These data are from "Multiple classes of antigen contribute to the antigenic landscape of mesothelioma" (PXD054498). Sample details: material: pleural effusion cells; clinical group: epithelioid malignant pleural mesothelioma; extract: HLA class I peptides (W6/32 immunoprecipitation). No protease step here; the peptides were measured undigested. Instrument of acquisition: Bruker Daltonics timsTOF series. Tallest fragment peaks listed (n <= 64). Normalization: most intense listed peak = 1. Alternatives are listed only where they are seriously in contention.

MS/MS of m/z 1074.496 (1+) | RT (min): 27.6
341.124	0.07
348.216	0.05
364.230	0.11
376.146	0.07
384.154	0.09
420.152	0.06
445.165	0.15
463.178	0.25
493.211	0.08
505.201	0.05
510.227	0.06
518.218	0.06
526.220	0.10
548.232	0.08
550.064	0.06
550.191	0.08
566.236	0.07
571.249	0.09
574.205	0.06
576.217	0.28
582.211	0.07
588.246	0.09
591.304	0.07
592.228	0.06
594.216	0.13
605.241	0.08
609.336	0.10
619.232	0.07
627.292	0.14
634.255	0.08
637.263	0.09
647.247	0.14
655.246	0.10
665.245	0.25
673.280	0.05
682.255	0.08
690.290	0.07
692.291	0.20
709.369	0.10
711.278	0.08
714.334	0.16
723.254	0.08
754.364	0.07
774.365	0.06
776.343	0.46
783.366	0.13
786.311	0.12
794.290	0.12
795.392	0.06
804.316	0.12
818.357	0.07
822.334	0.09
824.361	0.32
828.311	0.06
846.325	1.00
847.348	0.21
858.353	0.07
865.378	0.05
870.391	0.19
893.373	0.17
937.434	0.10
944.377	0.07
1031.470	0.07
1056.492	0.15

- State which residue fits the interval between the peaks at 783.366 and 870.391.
  The match is serine (S): gap 87.025, residue mass 87.032.

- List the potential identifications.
  HIISGTCASW
How sure: almost certain, 99%

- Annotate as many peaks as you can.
  824.361 [y8]; 870.391 [b9]; 1056.492 [precursor-H2O]; 783.366 [b8]; 364.230 [b3]; 609.336 [b6]; 937.434 [y9]; 711.278 [y7]; 591.304 [b6-H2O]

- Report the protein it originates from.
  Thioredoxin-interacting protein (TXNIP, Q9H3M7), residues 241 to 250.

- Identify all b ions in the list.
  b3, b6, b8 and b9.